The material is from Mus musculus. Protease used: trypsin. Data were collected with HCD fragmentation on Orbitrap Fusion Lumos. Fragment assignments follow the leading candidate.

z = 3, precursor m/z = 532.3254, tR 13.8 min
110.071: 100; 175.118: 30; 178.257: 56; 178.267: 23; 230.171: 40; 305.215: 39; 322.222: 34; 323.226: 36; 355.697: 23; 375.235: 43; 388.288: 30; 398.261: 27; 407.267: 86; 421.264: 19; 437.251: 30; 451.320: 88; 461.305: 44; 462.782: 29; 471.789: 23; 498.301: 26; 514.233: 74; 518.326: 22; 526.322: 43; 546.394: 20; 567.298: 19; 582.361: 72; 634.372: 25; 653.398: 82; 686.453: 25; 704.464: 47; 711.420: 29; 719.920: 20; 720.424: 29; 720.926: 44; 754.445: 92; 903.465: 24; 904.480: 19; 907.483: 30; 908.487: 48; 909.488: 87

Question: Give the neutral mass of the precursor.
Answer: By the relation M = (m/z − 1.00728) × 3, M is 1593.954 Da.

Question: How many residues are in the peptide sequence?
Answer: 9 residues long.

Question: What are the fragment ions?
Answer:
451.320,y1 +K(+304.21)
582.361,y2 +M
653.398,y3 +A
754.445,y4 +T
546.394,b2 +IK(+304.21)
704.464,b4 +GT
421.264,b5^2 +H
471.789,b6^2 +T
437.251,y5-18^2
686.453,b4-18
462.782,b6-18^2
498.301,b7-18^2
526.322,prec-18^3
110.071,immonium H
305.215,whole tag

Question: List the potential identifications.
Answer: IK(+304.21)GTHTAMK(+304.21), 0.99

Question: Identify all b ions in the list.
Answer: b2, b4, b5 and b6.